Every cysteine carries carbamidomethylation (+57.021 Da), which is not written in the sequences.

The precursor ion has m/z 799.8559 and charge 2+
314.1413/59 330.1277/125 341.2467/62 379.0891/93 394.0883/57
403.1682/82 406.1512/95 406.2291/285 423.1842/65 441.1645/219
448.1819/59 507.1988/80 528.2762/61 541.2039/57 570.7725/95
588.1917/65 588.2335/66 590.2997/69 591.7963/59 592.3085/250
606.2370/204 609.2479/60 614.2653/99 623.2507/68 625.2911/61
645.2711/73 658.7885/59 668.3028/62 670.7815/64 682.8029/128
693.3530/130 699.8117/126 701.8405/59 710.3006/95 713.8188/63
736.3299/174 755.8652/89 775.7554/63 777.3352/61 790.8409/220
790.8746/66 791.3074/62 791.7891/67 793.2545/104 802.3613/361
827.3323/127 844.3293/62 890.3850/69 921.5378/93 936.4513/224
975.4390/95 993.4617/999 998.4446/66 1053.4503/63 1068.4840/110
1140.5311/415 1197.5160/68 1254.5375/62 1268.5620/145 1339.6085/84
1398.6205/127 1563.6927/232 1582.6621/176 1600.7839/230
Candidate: EAEEFGNETWGTTK - confident
Mods: none
Explained intensity: 45%
Backbone bonds with an ion: 8 of 13
Precursor neutral mass: 1597.697 Da
Assignments:
  406.2291 y4
  592.3085 y5
  693.3530 y6
  936.4513 y8
  993.4617 y9
  1140.5311 y10
  570.7725 y10^2
  1398.6205 y12
  699.8117 y12^2
  330.1277 b3
  606.2370 b5
  975.4390 y9-18
  441.1645 b4-18
  588.2335 b5-18
  790.8409 parent-18^2
  448.1819 internal EFGN

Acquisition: Protease used: trypsin. Run on timsTOF Pro.